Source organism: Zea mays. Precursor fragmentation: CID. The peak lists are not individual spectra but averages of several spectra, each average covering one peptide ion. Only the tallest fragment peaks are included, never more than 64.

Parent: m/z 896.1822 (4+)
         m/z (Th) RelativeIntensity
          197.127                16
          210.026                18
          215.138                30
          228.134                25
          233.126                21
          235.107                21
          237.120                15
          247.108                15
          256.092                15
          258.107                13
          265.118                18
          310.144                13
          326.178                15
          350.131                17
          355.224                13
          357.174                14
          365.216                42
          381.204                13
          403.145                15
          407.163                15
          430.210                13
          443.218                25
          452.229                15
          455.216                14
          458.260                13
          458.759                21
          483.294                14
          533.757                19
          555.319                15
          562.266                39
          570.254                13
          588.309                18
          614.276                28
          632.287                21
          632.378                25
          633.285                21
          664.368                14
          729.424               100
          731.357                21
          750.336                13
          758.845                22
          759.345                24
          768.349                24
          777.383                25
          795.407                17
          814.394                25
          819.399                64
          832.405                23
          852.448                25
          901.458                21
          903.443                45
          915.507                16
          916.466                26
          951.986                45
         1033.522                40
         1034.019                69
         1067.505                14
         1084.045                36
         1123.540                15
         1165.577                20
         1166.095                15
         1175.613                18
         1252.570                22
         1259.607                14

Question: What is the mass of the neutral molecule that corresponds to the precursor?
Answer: 3580.700 Da, the result of (m/z minus 1.00728) times 4.

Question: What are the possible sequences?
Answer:
1) (ac)-GSSEKTVTAYGEYTYAELEREPYWPSEKLR, 99%

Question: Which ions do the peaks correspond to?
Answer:
y6	729.424
y16²⁺ iso1	1034.019
b9	903.443
y15²⁺	951.986
y6²⁺	365.216
y16²⁺	1033.522
b11²⁺	562.266
y17²⁺	1084.045
b6-H2O	614.276
y14²⁺	916.466
y5	632.378
b9-H2O²⁺	443.218
b8-H2O	814.394
y18³⁺	777.383
b14²⁺ iso1	759.345
b8	832.405
b12	1252.570
b14²⁺	758.845
internal AY	235.107
b7	731.357
b6	632.287
y18²⁺	1165.577
b10²⁺	533.757
internal YT	265.118
y9	1175.613
y9²⁺	588.309
internal YGE	350.131
y12²⁺	795.407
y7	915.507
b4	403.145
internal PSEKL	555.319
y18²⁺ iso1	1166.095
b9²⁺	452.229
internal YT-H2O	247.108
b3-H2O	256.092
b11	1123.540
internal YT-CO	237.120
b7-H2O²⁺	357.174
y7²⁺	458.260
b14-NH3²⁺	750.336

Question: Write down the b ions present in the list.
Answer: b4, b6, b7, b8, b9, b10, b11, b12 and b14.

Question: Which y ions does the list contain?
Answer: y5, y6, y7, y9, y12, y14, y15, y16, y17 and y18.

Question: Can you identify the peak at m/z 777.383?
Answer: Ion: y18³⁺. m/z: 777.383. Corresponds to the last 18 residues (YTYAELEREPYWPSEKLR), charge 3+.